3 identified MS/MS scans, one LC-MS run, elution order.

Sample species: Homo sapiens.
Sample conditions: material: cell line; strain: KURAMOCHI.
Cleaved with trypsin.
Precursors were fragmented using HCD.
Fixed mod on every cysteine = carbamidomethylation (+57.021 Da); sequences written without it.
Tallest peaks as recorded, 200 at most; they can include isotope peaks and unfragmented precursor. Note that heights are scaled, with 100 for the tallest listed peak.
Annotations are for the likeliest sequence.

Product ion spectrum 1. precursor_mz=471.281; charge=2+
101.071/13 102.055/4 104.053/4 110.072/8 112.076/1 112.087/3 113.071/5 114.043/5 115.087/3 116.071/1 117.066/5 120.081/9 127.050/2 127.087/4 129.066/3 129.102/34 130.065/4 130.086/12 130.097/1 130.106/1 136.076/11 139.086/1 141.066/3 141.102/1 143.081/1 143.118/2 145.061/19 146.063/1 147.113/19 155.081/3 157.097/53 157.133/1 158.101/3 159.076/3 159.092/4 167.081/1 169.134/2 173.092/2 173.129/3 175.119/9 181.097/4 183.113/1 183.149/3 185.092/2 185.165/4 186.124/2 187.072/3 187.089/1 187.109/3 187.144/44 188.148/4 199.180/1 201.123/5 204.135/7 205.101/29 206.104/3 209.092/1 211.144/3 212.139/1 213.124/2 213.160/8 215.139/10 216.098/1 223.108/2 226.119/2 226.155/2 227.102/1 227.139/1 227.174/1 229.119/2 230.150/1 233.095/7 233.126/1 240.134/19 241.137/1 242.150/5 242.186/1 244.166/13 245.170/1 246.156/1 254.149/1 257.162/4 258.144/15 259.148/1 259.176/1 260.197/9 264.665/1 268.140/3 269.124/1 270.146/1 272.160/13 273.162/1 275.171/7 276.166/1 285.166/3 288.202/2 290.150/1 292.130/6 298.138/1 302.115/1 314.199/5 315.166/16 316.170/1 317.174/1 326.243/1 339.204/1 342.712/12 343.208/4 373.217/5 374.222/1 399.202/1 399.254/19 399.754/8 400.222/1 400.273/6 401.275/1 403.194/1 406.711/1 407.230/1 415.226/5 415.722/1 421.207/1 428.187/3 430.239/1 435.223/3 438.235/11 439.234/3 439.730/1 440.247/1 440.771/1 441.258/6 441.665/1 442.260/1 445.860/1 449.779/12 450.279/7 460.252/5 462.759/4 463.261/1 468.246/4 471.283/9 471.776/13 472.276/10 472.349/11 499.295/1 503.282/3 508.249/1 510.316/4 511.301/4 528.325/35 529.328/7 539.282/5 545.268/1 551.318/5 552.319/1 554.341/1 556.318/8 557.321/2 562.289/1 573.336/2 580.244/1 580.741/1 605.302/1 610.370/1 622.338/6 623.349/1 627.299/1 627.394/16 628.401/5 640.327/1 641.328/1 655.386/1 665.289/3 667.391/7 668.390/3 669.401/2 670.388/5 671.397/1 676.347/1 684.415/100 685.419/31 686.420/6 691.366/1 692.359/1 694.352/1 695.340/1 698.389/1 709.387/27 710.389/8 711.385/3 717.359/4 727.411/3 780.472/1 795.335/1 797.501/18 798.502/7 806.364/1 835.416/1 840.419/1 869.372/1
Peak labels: 147.113 y_1+ +K; 244.166 y_2+ +P; 528.325 y_4+ +QR; 264.665 y_4++; 627.394 y_5+ +V; 314.199 y_5++; 684.415 y_6+ +G; 342.712 y_6++; 797.501 y_7+ +L; 399.254 y_7++; 145.061 b_1+ +(+43.01)-T; 258.144 b_2+ +L; 315.166 b_3+ +G; 698.389 b_6+ +VQR; 129.102 y_1-H2O+; 130.086 y_1-NH3+; 226.155 y_2-H2O+; 227.139 y_2-NH3+; 510.316 y_4-H2O+; 511.301 y_4-NH3+; 610.370 y_5-NH3+; 667.391 y_6-NH3+; 780.472 y_7-NH3+; 240.134 b_2-H2O+; 117.066 a_1+; 230.150 a_2+; 471.283 prec++; 441.258 GVQR internal; 101.071 immonium Q; 112.087 immonium R-NH3; 146.063 b_1+ 13C; 241.137 b_2-H2O+ 13C; 245.170 y_2+ 13C; 259.148 b_2+ 13C; 316.170 b_3+ 13C; 399.754 y_7++ 13C; 442.260 GVQR internal 13C; 529.328 y_4+ 13C; 628.401 y_5+ 13C; 668.390 y_6-NH3+ 13C; 685.419 y_6+ 13C; 686.420 y_6+ 13C2; 798.502 y_7+ 13C
First choice: (+43.01)-TLGVQRPK (99%)
Matched intensity: 44%

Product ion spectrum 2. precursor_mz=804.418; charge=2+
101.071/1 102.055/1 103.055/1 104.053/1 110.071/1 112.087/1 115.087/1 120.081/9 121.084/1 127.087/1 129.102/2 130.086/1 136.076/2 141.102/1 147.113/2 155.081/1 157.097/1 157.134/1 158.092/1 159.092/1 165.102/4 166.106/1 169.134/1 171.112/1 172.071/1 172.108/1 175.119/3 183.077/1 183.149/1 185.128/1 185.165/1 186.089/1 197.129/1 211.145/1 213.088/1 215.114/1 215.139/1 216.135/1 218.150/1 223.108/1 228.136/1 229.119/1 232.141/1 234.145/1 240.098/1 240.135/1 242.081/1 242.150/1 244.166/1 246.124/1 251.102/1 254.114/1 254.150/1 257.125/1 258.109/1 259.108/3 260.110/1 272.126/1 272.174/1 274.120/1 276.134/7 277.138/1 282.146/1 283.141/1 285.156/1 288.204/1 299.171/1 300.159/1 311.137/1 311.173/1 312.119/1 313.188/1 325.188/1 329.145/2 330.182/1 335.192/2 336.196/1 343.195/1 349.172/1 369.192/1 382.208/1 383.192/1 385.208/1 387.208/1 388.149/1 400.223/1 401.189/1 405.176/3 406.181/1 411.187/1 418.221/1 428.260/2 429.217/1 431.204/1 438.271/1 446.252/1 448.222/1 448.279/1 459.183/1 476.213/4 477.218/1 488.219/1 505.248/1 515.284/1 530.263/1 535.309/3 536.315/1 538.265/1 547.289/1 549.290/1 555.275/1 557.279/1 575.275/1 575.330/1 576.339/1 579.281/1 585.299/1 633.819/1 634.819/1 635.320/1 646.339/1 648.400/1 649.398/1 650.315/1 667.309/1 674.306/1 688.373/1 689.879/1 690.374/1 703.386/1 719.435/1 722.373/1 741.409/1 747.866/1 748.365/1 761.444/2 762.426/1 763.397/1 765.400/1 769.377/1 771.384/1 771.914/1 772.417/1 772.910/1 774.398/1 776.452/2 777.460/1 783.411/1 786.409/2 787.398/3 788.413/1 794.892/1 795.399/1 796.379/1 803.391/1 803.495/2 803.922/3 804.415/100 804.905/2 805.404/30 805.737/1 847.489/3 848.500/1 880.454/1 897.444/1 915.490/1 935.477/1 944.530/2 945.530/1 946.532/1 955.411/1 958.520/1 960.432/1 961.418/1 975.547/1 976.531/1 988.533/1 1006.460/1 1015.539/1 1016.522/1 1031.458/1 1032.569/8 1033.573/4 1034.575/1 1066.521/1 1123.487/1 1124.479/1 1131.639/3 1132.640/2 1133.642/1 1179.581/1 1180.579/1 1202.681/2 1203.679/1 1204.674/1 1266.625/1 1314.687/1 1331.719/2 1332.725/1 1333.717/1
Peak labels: 147.113 y_1+ +K; 234.145 y_2+ +S; 335.192 y_3+ +T; 448.279 y_4+ +I; 535.309 y_5+ +S; 719.435 y_7+ +AI; 776.452 y_8+ +G; 847.489 y_9+ +A; 975.547 y_10+ +Q; 1032.569 y_11+ +G; 1131.639 y_12+ +V; 1202.681 y_13+ +A; 1331.719 y_14+ +E; 276.134 b_2+ +FQ; 405.176 b_3+ +E; 476.213 b_4+ +A; 129.102 y_1-H2O+; 130.086 y_1-NH3+; 216.135 y_2-H2O+; 958.520 y_10-NH3+; 1015.539 y_11-NH3+; 1314.687 y_14-NH3+; 259.108 b_2-NH3+; 388.149 b_3-NH3+; 459.183 b_4-NH3+; 448.222 a_4+; 803.922 prec++; 157.097 VG internal; 157.134 AI-CO internal; 158.092 GQ-CO internal; 171.112 AV internal; 185.128 AI internal; 186.089 GQ internal; 197.129 IT-H2O internal; 215.139 IT internal; 228.136 AVG internal; 240.098 QE-H2O internal; 242.150 GAI internal; 257.125 GQA internal; 258.109 QE internal; 285.156 VGQ internal; 311.137 QEA-H2O internal; 313.188 AGAI internal; 329.145 QEA internal; 101.071 immonium Q; 102.055 immonium E; 120.081 immonium F; 121.084 immonium F 13C; 260.110 b_2-NH3+ 13C; 277.138 b_2+ 13C; 336.196 y_3+ 13C; 406.181 b_3+ 13C; 477.218 b_4+ 13C; 536.315 y_5+ 13C; 777.460 y_8+ 13C; 1033.573 y_11+ 13C; 1034.575 y_11+ 13C2; 1132.640 y_12+ 13C; 1133.642 y_12+ 13C2; 1203.679 y_13+ 13C; 1204.674 y_13+ 13C2; 1332.725 y_14+ 13C; 1333.717 y_14+ 13C2
First choice: FQEAVGQAGAISITSK selected as M+1 (90%)
Matched intensity: 30%

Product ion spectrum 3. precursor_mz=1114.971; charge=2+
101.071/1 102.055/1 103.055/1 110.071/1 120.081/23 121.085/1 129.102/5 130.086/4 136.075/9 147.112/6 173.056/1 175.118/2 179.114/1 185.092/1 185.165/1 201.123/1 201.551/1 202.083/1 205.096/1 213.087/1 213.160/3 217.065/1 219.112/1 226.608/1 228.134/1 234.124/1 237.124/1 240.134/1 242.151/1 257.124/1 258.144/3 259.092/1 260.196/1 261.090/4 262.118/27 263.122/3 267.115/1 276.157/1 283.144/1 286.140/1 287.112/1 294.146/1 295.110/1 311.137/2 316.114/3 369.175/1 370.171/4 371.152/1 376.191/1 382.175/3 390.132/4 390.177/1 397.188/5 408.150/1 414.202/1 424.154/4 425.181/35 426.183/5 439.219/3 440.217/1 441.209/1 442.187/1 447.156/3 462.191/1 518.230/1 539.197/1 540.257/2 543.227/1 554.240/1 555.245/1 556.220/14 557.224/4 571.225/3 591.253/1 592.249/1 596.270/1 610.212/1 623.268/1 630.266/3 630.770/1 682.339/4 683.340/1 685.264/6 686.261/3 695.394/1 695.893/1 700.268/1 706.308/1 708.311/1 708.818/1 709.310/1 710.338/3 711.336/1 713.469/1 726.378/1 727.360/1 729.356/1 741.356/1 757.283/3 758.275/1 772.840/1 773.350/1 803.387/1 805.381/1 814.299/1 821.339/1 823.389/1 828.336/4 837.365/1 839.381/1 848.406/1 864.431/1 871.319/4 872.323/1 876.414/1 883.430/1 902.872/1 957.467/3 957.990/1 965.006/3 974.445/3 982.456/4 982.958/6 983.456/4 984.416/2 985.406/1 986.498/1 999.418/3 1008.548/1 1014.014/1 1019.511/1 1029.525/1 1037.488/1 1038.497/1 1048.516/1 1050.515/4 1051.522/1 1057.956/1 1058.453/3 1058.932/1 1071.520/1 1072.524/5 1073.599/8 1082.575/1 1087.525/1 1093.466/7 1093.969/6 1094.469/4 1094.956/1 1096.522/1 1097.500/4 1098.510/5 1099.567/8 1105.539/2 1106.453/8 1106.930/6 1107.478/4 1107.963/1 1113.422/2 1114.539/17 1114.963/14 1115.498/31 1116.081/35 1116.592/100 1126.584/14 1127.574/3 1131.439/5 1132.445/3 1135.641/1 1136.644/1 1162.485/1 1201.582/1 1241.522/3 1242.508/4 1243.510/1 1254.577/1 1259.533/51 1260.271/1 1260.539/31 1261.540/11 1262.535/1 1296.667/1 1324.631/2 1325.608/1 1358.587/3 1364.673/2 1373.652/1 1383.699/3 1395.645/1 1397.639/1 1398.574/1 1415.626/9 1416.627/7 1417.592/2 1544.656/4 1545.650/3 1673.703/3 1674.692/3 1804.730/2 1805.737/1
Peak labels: 147.112 y_1+ +K; 276.157 y_2+ +E; 439.219 y_3+ +Y; 554.240 y_4+ +D; 710.338 y_5+ +R; 839.381 y_6+ +E; 999.418 y_7+ +C; 1162.485 y_8+ +Y; 1259.533 y_9+ +P; 630.266 y_9++; 1358.587 y_10+ +V; 1415.626 y_11+ +G; 708.311 y_11++; 1544.656 y_12+ +E; 772.840 y_12++; 1673.703 y_13+ +E; 837.365 y_13++; 1804.730 y_14+ +M; 902.872 y_14++; 984.416 y_15++ +Y; 1057.956 y_16++ +F; 262.118 b_2+ +(+43.01)-AF; 425.181 b_3+ +Y; 556.220 b_4+ +M; 685.264 b_5+ +E; 814.299 b_6+ +E; 871.319 b_7+ +G; 129.102 y_1-H2O+; 130.086 y_1-NH3+; 258.144 y_2-H2O+; 1241.522 y_9-H2O+; 1242.508 y_9-NH3+; 1397.639 y_11-H2O+; 1398.574 y_11-NH3+; 828.336 y_13-H2O++; 234.124 a_2+; 397.188 a_3+; 1106.453 prec-NH3++; 1114.963 prec++; 259.092 EE internal; 261.090 ME internal; 267.115 YM-CO internal; 283.144 FY-CO internal; 286.140 EGV internal; 295.110 YM internal; 311.137 FY internal; 316.114 EEG internal; 390.132 MEE internal; 424.154 YME internal; 447.156 MEEG internal; 102.055 immonium E; 120.081 immonium F; 136.075 immonium Y; 121.085 immonium F 13C; 263.122 b_2+ 13C; 426.183 b_3+ 13C; 555.245 y_4+ 13C; 557.224 b_4+ 13C; 630.770 y_9++ 13C; 708.818 y_11++ 13C; 711.336 y_5+ 13C; 872.323 b_7+ 13C; 1058.453 y_16++ 13C; 1243.510 y_9-NH3+ 13C; 1260.539 y_9+ 13C; 1261.540 y_9+ 13C2; 1262.535 y_9+ 13C3; 1416.627 y_11+ 13C; 1545.650 y_12+ 13C; 1674.692 y_13+ 13C; 1805.737 y_14+ 13C
First choice: (+43.01)-AFYMEEGVPYCERDYEK (99%)
Matched intensity: 47%